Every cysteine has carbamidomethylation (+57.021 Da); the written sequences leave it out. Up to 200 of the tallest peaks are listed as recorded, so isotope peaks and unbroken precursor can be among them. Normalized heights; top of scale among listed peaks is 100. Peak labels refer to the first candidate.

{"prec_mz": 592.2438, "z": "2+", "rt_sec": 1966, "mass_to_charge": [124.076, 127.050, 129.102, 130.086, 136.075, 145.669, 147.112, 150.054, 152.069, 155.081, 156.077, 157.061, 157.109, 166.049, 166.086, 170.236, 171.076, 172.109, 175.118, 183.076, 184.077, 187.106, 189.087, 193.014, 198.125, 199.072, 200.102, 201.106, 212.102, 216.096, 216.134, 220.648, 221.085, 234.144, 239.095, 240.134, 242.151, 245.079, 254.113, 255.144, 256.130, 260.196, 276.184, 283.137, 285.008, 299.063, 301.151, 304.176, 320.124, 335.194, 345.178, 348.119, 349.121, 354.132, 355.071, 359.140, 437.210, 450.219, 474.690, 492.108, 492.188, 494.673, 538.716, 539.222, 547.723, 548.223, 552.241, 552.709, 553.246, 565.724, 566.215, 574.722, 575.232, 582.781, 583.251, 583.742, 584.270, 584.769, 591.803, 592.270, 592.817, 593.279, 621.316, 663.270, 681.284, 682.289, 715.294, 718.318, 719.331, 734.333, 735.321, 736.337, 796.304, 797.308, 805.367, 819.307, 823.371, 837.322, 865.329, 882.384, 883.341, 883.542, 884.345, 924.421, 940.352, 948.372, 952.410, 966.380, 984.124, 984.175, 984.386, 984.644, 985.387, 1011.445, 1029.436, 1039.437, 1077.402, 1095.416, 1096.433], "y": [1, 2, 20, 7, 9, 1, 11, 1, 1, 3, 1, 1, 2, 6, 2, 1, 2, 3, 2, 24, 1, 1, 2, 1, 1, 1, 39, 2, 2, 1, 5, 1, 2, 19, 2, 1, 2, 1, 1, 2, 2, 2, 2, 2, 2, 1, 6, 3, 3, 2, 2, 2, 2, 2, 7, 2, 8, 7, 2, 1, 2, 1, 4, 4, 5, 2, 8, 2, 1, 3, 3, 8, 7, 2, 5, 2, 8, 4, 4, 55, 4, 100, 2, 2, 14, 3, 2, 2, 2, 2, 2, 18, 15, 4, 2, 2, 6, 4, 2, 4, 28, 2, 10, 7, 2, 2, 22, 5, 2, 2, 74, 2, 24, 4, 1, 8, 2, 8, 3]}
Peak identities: y1 (166.09); internal-TS-H2O (171.08); a2 (172.11); b2-NH3 (183.08); b2-NH3 iso1 (184.08); internal-TS (189.09); b2 (200.10); b2 iso1 (201.11); b3-H2O (283.14); b3 (301.15); y3 (437.21); y9-H2O++ (547.72); y9-H2O++ iso1 (548.22); y4 (552.24); y4 iso1 (553.25); y5-H2O (663.27); y5 (681.28); y5 iso1 (682.29); y6 (796.30); y6 iso1 (797.31); y7-H2O (865.33); y7 (883.34); y7 iso1 (884.35); y8-H2O (966.38); y8 (984.39); y8 iso1 (985.39); y9-NH3 (1095.42)
Candidates, best first:
1. AQTSDEDRDF 99%
Modified residues: none
Chemical formula: C47H70N14O22
Mass error: -4.9 ppm
Explained intensity: 38%
Cleavages seen: 7 of 9
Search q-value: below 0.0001
Residues the ladder does not order: A1-Q2, R8-D9

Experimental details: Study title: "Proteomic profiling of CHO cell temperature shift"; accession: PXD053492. The sample under study is from Cricetulus griseus. Sample conditions: strain: CHO-K1 (monoclonal antibody producing); material: cells; medium: SFM-II; treatment: temperature shift to 31 °C. Enzymatic digestion was performed using trypsin. Instrument used: Orbitrap Eclipse. Fragmentation used: HCD.